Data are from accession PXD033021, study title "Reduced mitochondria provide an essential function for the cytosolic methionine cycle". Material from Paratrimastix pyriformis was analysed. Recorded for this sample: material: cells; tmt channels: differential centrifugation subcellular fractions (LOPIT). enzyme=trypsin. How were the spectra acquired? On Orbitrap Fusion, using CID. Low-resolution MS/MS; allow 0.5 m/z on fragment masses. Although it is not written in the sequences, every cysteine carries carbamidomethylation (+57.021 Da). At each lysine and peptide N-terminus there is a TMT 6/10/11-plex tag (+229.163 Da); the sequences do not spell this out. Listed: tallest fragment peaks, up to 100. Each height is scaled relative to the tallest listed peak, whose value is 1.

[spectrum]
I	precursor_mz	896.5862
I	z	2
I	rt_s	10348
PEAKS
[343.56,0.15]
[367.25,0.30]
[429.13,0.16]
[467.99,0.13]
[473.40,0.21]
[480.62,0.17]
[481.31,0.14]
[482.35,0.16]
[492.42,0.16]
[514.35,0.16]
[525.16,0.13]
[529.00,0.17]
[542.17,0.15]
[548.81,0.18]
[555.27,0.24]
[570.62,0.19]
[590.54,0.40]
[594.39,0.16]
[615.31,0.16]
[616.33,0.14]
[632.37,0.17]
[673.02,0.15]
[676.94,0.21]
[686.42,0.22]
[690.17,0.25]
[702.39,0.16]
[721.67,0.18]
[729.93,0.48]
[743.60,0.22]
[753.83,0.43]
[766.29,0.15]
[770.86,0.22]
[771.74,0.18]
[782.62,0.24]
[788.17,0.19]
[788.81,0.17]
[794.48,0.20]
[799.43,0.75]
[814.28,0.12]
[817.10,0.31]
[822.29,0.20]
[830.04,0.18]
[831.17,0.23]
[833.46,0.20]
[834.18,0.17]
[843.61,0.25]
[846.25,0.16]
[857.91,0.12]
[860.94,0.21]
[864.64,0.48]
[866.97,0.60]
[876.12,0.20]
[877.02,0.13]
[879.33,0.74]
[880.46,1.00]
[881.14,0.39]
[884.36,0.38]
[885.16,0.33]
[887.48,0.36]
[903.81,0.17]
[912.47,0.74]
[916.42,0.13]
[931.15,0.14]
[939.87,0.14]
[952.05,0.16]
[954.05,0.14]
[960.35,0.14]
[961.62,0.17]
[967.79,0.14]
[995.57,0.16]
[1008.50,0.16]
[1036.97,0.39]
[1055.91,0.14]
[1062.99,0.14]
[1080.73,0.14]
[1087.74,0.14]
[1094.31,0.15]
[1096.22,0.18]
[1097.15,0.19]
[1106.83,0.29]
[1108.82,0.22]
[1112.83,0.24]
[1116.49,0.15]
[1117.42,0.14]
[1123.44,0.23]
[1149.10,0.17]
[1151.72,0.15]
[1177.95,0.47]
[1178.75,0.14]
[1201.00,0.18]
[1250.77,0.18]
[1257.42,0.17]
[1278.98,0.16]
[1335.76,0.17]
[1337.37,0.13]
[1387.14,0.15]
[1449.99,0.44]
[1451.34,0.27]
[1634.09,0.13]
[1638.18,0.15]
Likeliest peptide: LNGTALIPAVVILLR [99%]
PTMs: only the fixed ones
Error: +1.7 ppm
Explained intensity: 23%
Bond coverage: 7 of 14
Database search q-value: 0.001
Source protein: CDP-diacylglycerol--glycerol-3-phosphate 3-phosphatidyltransferase (PAPYR_968, A0ABQ8UU33)
Protein positions: 92-106
Neutral mass: 1791.158 Da
Stretches of unproven order: G3-T4, P8-A9, V10-R15
Peaks accounted for:
880.46 → y8
799.43 → b6
912.47 → b7
1177.95 → y11
1449.99 → y14
887.48 → prec-H2O++
1106.83 → y10
782.62 → b6-NH3
686.42 → b5
1335.76 → y13
1278.98 → y12 or b11
615.31 → b4
514.35 → b3 or y4
1080.73 → b9
1178.75 → y11 isotope